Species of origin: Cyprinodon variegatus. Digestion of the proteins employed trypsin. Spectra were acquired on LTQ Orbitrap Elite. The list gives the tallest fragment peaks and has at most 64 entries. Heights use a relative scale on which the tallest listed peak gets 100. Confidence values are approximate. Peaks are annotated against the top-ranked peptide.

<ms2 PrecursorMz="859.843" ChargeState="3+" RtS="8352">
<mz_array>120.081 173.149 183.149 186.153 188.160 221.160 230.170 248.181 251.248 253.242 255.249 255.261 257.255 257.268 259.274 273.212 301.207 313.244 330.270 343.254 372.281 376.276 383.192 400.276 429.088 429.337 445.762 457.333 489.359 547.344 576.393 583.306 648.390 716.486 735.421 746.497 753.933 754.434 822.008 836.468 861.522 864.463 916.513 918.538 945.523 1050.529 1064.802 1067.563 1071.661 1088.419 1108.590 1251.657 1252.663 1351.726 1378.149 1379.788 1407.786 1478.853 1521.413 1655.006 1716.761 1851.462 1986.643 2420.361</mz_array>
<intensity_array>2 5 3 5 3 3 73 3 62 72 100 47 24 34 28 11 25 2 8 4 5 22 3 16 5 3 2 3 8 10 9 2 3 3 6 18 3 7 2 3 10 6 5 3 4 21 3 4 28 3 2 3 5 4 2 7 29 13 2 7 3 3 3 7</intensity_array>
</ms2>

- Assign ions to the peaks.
  230.17  whole tag
1407.79  b(9)
1071.66  y(8)
301.21  b(1)
376.28  y(1)
1050.53  b(8)
746.50  y(5)
400.28  b(2)
273.21  a(1)
861.52  y(6)
547.34  b(3)
576.39  y(3)
489.36  y(2)
1379.79  a(9)
864.46  b(6)
735.42  b(5)
372.28  a(2)
916.51  b(13)++
648.39  b(4)
753.93  b(10)++
836.47  a(6)
383.19  int. PIDG
120.08  imm F
583.31  int. PIDGLS
822.01  y(11)++

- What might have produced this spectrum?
  (tmt)-AVFTSEADK(tmt)VPIDGLSIK(tmt)
Estimated confidence: 99%